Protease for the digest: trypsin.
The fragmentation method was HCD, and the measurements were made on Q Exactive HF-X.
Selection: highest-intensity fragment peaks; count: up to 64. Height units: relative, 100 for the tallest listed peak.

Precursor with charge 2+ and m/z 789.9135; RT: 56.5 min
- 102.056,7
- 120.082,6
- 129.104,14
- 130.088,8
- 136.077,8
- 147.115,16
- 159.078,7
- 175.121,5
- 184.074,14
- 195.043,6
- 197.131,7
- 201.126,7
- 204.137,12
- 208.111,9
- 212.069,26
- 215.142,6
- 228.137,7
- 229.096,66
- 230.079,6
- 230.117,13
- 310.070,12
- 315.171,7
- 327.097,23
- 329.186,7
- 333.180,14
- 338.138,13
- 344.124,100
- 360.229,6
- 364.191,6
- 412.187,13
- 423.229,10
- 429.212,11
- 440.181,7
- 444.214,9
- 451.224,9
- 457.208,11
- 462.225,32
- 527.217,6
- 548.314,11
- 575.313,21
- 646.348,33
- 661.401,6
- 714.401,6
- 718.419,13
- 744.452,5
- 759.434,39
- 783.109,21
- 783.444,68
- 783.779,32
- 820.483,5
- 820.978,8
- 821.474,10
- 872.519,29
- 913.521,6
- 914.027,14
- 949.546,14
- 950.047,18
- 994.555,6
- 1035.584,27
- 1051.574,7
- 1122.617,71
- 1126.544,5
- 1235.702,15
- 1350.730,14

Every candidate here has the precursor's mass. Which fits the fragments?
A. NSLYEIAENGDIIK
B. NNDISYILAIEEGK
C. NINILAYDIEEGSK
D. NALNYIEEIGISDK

B, i.e. NNDISYILAIEEGK.

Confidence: secure
Matched peaks: 147.115: y1; 204.137: y2; 333.180: y3; 462.225: y4; 575.313: y5; 646.348: y6; 759.434: y7; 872.519: y8; 1035.584: y9; 1122.617: y10; 1235.702: y11; 1350.730: y12; 229.096: b2; 344.124: b3; 457.208: b4; 129.104: y1-H2O; 130.088: y1-NH3; 315.171: y3-H2O; 444.214: y4-H2O; 212.069: b2-NH3; 327.097: b3-NH3; 440.181: b4-NH3; 527.217: b5-NH3; 429.212: a4; 201.126: int. IS; 230.079: int. ND; 364.191: int. ISY; 102.056: E immonium; 136.077: Y immonium